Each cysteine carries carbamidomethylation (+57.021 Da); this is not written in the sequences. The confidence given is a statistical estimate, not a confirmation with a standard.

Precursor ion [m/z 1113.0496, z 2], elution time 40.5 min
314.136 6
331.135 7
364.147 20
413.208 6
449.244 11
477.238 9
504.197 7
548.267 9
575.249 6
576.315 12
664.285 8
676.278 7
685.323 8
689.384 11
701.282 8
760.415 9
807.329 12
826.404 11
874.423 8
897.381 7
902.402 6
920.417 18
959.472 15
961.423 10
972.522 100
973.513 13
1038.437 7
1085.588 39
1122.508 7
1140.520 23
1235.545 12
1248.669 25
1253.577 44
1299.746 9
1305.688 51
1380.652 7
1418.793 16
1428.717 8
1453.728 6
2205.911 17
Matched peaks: 576.315 (y5), 689.384 (y6), 760.415 (y7), 972.522 (y9), 1085.588 (y10), 1248.669 (y11), 1305.688 (y12), 1418.793 (y13), 364.147 (b3), 477.238 (b4), 548.267 (b5), 807.329 (b8), 920.417 (b9), 1140.520 (b11), 1253.577 (b12), 902.402 (b9-H2O), 959.472 (b10-H2O), 1122.508 (b11-H2O), 1235.545 (b12-H2O), 973.513 (y9 M+1)
Peptide matches:
1. YAEIASGDLGYIPDALGCVLK | confident
Modifications: only the fixed ones | Monoisotopic mass: 2224.1086 Da | Precursor mass error: -10.7 ppm | Intensity explained: 73% | Protein's organism: Klebsiella pneumoniae | Neutral mass: 2224.085 Da

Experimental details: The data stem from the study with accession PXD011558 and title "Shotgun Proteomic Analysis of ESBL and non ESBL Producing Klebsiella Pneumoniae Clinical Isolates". Sample organism: Klebsiella pneumoniae subsp. pneumoniae KP5-1. Digestion: trypsin. The peptides were measured on TripleTOF 5600.